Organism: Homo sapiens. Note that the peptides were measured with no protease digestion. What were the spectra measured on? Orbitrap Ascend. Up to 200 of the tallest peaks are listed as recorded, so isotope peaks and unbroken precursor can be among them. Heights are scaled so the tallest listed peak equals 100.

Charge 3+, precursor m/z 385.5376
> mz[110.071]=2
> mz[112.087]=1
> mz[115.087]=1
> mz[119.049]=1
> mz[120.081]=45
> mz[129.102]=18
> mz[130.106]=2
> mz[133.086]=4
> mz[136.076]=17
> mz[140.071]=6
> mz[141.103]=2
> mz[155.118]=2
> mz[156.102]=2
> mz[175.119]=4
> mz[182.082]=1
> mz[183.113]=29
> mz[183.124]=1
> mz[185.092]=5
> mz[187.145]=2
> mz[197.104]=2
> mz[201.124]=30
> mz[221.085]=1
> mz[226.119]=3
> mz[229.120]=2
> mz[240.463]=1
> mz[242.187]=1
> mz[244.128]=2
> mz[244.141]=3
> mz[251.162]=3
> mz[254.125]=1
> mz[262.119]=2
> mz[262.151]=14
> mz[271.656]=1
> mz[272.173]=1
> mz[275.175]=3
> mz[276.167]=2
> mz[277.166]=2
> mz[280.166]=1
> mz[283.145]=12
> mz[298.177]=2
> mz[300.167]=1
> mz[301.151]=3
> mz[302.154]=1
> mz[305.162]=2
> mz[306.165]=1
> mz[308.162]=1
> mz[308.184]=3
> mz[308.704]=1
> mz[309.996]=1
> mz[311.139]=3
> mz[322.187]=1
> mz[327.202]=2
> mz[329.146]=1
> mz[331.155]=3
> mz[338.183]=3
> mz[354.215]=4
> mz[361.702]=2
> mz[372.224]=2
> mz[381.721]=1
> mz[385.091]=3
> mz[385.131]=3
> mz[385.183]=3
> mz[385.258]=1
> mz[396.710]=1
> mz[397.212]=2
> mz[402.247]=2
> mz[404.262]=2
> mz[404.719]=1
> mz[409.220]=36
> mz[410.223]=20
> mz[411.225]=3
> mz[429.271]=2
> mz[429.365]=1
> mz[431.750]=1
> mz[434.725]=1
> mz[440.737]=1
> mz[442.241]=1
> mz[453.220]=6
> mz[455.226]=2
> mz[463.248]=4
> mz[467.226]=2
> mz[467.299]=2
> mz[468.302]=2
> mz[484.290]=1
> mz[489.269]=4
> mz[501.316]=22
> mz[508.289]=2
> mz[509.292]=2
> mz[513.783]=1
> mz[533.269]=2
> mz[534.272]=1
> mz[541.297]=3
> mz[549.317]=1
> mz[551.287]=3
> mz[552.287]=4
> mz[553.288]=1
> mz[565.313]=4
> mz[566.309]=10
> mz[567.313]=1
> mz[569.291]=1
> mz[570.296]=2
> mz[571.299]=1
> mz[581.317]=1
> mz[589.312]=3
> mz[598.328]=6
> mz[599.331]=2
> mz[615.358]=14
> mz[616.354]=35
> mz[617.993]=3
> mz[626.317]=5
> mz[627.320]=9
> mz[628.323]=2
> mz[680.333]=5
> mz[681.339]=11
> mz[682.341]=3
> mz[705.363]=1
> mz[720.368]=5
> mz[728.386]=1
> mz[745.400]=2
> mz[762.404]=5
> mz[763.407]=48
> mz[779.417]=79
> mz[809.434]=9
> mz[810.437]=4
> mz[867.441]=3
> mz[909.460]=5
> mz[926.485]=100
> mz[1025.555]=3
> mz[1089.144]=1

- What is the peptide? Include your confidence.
  EVFGRVERY
Estimated probability: 99%
Other possibilities: none found

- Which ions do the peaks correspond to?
    926.485 y7
  779.417 y6
  120.081 imm. F
  201.124 a2
  136.076 imm. Y
  909.460 y7-NH3
  1025.555 y8
  589.312 b5
  338.183 y2
  467.226 y3
  361.702 y5^2+
  229.120 b2
  442.241 internal GRVE
  112.087 imm. R-NH3
  182.082 y1
  705.363 y5-NH3

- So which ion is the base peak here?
  The identity of the m/z 926.485 peak is y7: the last 7 residues (FGRVERY), charge 1+.

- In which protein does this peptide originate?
  Nesprin-1 (SYNE1, Q8NF91), residues 8198 to 8206.

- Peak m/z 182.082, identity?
  At m/z 182.082: y1, corresponding to the last residue (Y), charge 1+.